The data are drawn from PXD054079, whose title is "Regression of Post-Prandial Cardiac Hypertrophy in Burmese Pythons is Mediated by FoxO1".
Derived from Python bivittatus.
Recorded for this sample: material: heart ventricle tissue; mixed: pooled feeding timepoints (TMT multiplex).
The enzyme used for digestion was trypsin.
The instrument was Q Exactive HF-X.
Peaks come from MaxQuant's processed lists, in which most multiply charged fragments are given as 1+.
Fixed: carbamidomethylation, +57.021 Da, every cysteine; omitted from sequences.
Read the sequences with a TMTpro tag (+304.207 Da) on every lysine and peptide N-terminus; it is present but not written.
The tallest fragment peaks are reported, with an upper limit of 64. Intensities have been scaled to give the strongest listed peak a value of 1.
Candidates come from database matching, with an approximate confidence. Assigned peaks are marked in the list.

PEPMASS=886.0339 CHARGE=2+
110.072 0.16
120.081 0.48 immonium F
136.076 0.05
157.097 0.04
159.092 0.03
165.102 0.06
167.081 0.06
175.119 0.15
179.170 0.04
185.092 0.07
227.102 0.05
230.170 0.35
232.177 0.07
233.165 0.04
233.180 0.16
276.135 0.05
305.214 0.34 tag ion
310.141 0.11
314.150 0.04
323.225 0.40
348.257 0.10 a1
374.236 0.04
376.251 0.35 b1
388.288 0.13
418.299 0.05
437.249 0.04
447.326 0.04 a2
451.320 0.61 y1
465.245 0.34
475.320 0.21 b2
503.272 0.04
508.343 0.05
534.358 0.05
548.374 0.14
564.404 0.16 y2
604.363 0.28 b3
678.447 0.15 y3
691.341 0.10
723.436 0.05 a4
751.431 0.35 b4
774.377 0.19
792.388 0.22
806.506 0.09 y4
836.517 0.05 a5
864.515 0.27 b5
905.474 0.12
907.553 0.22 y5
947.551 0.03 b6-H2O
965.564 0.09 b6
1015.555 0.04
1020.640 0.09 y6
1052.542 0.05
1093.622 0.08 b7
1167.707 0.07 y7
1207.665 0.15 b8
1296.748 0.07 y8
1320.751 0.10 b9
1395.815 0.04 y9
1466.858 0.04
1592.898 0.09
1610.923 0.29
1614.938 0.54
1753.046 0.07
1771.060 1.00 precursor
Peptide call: AVEFITQNIK 99%
Backbone bonds with an ion: 9 of 9; From protein: tRNA (guanine(26)-N(2))-dimethyltransferase (TRMT1, A0A9F2N1Q7); Residues: 208-217; Organism: Python bivittatus; Precursor neutral mass: 1770.053 Da